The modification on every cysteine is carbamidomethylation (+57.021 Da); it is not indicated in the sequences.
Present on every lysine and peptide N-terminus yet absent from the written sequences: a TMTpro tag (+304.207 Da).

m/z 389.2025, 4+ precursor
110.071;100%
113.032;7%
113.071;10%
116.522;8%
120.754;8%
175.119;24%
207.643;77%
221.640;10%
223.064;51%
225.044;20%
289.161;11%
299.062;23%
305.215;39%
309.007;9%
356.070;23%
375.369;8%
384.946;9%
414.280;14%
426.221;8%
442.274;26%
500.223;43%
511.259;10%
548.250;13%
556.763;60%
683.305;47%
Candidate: HLCRPCHNR
Match probability: 0.99
Modifications: only the fixed ones | Formula: C57[13C]7H105N23[15N]2O16S2 | Calculated mass: 1552.7788 Da | Precursor mass error: +1.3 ppm | Bond coverage: 6 of 8 | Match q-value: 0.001 | Observed mass: 1552.781 Da | Residues whose order the peaks leave open: C3-R4, P5-C6
Ion assignments: 175.12 y1; 289.16 y2; 426.22 y3; 683.31 y5; 500.22 y7 2+; 556.76 y8 2+; 442.27 b1; 221.64 b1 2+; 548.25 y8-NH3 2+; 414.28 a1; 384.95 precursor-NH3 4+; 110.07 H immonium; 305.22 cleaved tag

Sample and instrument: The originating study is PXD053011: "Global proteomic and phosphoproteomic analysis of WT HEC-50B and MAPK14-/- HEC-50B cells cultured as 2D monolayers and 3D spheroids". The analysed material came from Homo sapiens. Recorded for this sample: strain: HEC-50B; material: cells; time: 12 days culture; extract: phosphopeptides (Fe-NTA enrichment); mixed conditions: wild type and MAPK14 knockout, 2D monolayer and 3D spheroid; fraction: 2. Proteolysis was carried out with trypsin. The instrument in this experiment was Orbitrap Exploris 480; ions were fragmented by HCD.